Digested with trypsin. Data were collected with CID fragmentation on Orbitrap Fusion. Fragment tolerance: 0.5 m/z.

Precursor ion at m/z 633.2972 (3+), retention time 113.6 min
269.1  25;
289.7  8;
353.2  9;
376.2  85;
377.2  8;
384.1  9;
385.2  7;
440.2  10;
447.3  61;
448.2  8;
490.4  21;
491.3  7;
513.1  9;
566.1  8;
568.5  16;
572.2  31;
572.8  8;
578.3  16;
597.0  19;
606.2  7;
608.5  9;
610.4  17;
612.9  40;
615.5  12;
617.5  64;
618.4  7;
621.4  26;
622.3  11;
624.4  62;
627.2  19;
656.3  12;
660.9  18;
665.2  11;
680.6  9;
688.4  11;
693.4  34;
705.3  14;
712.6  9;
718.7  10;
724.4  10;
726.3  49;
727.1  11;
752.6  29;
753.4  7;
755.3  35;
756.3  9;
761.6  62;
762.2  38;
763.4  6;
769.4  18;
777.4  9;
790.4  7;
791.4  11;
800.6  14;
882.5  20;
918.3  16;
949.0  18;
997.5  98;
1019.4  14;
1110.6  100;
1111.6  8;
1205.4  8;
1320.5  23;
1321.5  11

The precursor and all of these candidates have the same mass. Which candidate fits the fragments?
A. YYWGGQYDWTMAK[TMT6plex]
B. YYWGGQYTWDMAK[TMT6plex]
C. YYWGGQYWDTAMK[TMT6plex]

Option B, YYWGGQYTWDMAK[TMT6plex]. For the b and y ions, the match counts are 13 for A, 16 for B and 12 for C.

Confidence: confident
Assigned peaks: y1 = 376.2, y2 = 447.3, y3 = 578.3, y3++ = 289.7, y4 = 693.4, y5++ = 440.2, y7++ = 572.2, y9++ = 665.2, b3 = 513.1, b5 = 627.2, b6 = 755.3, b7 = 918.3, b8 = 1019.4, b9 = 1205.4, b10 = 1320.5, b10++ = 660.9, b11++ = 726.3, b12++ = 761.6, y11-H2O++ = 777.4, y1 iso1 = 377.2, y2 iso1 = 448.2, b6 iso1 = 756.3, b10 iso1 = 1321.5